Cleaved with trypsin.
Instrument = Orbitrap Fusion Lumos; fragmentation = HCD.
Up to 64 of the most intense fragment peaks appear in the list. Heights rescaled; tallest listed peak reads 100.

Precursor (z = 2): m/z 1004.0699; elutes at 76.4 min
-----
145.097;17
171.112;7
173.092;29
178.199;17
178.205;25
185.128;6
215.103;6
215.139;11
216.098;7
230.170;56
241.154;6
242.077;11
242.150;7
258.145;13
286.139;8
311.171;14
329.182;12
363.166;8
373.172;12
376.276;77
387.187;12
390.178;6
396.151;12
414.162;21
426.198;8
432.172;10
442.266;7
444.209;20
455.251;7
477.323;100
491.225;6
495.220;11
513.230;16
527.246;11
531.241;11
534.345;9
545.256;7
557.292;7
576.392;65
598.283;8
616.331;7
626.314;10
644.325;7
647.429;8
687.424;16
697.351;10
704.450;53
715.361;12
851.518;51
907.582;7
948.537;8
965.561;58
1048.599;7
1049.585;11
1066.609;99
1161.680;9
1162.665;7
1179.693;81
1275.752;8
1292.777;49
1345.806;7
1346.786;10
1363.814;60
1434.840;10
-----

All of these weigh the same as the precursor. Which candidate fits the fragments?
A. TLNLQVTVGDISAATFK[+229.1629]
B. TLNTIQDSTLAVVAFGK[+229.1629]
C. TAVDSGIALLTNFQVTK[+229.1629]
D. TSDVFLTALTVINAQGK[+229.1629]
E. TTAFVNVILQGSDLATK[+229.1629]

The answer is TAVDSGIALLTNFQVTK[+229.1629], option C. Counting the matched b and y ions gives 4 for A, 3 for B, 15 for C, 1 for D and 5 for E.

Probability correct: 0.90
Next best: TAVDGSIALLTNFQVTK[+229.1629] (confidence 0.05)
Identified fragments under the best match: a2 145.097, int(AV) 171.112, b2 173.092, int(IA) 185.128, int(VD) 215.103, int(LT) 215.139, int(TN) 216.098, cleaved tag 230.170, int(GIA) 242.150, int(SGI) 258.145, int(AVD) 286.139, int(LTN-H2O) 311.171, int(LTN) 329.182, int(TNF) 363.166, int(AVDS) 373.172, y1 376.276, b4 387.187, int(NFQ) 390.178, int(LLTN) 442.266, y2 477.323, int(TNFQ) 491.225, b6-H2O 513.230, b6 531.241, y3 576.392, a7 616.331, b7-H2O 626.314, b7 644.325, y4-NH3 687.424, b8-H2O 697.351, y4 704.450, b8 715.361, y5 851.518, y6-NH3 948.537, y6 965.561, y7-H2O 1048.599, y7-NH3 1049.585, y7 1066.609, y8-H2O 1161.680, y8-NH3 1162.665, y8 1179.693, y9-NH3 1275.752, y9 1292.777, y10-H2O 1345.806, y10-NH3 1346.786, y10 1363.814